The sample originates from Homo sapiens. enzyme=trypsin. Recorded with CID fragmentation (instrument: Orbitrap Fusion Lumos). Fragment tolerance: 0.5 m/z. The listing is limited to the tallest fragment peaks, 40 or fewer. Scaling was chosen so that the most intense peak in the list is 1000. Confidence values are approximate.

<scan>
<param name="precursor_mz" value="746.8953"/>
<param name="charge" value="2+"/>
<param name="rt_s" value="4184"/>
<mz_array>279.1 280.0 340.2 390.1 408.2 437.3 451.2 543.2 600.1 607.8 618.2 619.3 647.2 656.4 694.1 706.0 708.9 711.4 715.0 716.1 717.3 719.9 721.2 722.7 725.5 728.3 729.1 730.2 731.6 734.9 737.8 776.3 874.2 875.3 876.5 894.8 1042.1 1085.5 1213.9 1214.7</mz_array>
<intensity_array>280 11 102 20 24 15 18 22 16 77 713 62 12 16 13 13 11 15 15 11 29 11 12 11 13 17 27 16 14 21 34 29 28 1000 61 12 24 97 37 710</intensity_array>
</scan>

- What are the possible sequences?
  [+304.2071]-AAAEEVPIEPY
Confidence in the match: 99%

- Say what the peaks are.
  875.3 [b6]; 618.2 [y5]; 1214.7 [b9]; 279.1 [y2]; 1085.5 [b8]; 876.5 [b6 13C]; 737.8 [parent-H2O^2+]; 776.3 [b5]; 717.3 [y6]; 408.2 [y3]

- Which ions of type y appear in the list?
  y2, y3, y5 and y6.

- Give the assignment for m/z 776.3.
  m/z 776.3 is labelled b5, which refers to the first 5 residues (AAAEE), charge 1+.

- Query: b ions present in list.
  b5, b6, b8 and b9.

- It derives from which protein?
  2-oxoisovalerate dehydrogenase subunit beta, mitochondrial (BCKDHB, P21953), residues 246 to 256.